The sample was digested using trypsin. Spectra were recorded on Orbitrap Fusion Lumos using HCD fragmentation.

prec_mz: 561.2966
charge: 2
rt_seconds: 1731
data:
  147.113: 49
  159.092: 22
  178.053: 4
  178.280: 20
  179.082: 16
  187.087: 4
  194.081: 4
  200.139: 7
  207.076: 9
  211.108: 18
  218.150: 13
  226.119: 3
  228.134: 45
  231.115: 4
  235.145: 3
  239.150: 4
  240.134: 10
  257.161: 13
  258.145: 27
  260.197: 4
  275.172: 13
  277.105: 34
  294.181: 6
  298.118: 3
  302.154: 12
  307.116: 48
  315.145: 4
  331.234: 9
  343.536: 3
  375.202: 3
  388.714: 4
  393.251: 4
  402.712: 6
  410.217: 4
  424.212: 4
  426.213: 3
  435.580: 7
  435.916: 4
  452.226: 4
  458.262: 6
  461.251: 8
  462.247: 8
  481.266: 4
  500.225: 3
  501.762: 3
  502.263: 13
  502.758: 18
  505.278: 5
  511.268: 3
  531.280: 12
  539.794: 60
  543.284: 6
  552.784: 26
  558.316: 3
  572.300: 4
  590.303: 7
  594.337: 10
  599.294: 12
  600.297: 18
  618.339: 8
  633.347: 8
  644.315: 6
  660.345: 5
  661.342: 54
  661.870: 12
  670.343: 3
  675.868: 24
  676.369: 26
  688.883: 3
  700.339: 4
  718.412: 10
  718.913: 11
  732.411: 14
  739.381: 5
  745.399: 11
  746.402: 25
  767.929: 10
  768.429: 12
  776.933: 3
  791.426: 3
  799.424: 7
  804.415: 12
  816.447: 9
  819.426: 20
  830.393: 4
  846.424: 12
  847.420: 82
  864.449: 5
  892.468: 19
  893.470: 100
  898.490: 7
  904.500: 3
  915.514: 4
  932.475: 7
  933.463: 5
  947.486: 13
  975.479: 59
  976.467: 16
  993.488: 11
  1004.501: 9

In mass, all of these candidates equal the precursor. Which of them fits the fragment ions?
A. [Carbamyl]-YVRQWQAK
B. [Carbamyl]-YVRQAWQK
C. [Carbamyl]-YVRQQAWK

B
Count the b and y ions that match: 10 for A, 14 for B and 9 for C.

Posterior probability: 85%
Explained peaks: 147.113 (y1), 159.092 (imm W), 179.082 (a1), 207.076 (b1), 257.161 (y2-H2O), 258.145 (y2-NH3), 275.172 (y2), 424.212 (b6++), 458.262 (y7++), 461.251 (y3), 462.247 (b3), 552.784 (precursor-NH3++), 590.303 (b4), 633.347 (a5), 644.315 (b5-NH3), 660.345 (y5), 661.342 (b5), 799.424 (y6-NH3), 816.447 (y6), 819.426 (a6), 830.393 (b6-NH3), 847.420 (b6), 898.490 (y7-NH3), 915.514 (y7), 947.486 (a7), 975.479 (b7)